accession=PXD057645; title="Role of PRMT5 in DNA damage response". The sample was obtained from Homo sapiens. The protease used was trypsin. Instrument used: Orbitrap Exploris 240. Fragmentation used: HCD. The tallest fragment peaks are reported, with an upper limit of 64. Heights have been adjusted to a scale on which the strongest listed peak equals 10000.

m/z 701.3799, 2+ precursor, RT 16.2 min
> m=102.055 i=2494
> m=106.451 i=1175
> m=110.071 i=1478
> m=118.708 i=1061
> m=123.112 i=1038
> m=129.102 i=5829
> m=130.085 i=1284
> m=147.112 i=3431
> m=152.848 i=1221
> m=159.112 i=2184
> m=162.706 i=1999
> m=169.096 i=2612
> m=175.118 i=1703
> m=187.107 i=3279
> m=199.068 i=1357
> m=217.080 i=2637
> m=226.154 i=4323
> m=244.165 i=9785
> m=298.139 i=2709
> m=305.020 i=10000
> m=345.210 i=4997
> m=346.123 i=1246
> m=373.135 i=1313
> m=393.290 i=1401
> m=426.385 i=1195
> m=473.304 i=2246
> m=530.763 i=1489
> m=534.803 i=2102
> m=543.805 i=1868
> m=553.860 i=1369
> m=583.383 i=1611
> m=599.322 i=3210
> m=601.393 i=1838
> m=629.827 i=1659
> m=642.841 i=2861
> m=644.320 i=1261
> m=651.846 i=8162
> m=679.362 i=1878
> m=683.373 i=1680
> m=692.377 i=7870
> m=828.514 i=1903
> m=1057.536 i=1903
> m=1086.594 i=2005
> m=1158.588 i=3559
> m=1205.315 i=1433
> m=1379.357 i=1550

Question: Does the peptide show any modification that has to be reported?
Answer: No reportable modification.

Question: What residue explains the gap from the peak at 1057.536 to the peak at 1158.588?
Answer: The interval measures 101.052 and matches threonine (T), residue mass 101.048.

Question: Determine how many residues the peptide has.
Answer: It has 12 residues.

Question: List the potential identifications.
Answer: {"VSEEENLKKTPK": "almost certain"}

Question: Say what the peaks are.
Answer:
m/z 102.06: imm. E
m/z 129.10: y1-H2O
m/z 130.09: y1-NH3
m/z 147.11: y1
m/z 159.11: a2
m/z 169.10: b2-H2O
m/z 187.11: b2
m/z 199.07: internal SE-H2O
m/z 217.08: internal SE
m/z 226.15: y2-H2O
m/z 244.17: y2
m/z 298.14: b3-H2O
m/z 345.21: y3
m/z 346.12: internal SEE
m/z 373.14: internal EEN
m/z 473.30: y4
m/z 534.80: y9-H2O^2
m/z 543.81: y9^2
m/z 583.38: y5-H2O
m/z 599.32: y10-H2O^2
m/z 601.39: y5
m/z 642.84: y11-H2O^2
m/z 651.85: y11^2
m/z 692.38: p-H2O^2
m/z 828.51: y7
m/z 1057.54: b9
m/z 1086.59: y9
m/z 1158.59: b10